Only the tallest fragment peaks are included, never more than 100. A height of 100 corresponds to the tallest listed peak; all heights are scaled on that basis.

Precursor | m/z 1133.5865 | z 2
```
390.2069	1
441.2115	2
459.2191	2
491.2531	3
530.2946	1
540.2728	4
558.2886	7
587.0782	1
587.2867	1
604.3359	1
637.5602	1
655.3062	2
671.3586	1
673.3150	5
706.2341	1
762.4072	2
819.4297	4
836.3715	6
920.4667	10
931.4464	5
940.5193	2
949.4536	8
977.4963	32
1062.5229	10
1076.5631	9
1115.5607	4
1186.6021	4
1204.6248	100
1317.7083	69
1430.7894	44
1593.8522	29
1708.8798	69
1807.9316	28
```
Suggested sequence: GTDGKVDYLIAGVGTGGTITGTGR (confident, 99%)
PTMs: none | Chemical formula: C96H160N28O35 | Theoretical neutral mass: 2265.1601 Da | From protein: Cysteine synthase (A6XGU9) | Position in protein: 179-202
Peak labels:
mz,ion
390.21,y4
441.21,b5-18
459.22,b5
491.25,y5
530.29,a6
540.27,b6-18
558.29,b6
587.29,b12-17^2+
604.34,y6
655.31,b7-18
673.32,b7
762.41,y8
819.43,y9
836.37,b8
920.47,y10
931.45,b9-18
949.45,b9
977.50,y11
1076.56,y12
1115.56,b11-18
1186.60,y14-18
1204.62,y14
1317.71,y15
1430.79,y16
1593.85,y17
1708.88,y18
1807.93,y19

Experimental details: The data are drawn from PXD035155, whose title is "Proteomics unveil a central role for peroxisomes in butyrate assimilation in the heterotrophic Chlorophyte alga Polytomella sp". Sample source (organism): Polytomella sp. SAG 198.80. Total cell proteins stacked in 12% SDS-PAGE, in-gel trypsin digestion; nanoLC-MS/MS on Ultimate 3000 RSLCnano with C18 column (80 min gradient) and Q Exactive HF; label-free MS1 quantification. Sample conditions: strain: SAG 198.80; material: cells; medium: HBP medium with butyrate (1 gC/L); time: exponential growth phase. Proteolysis was carried out with trypsin. Acquisition was done on Q Exactive HF.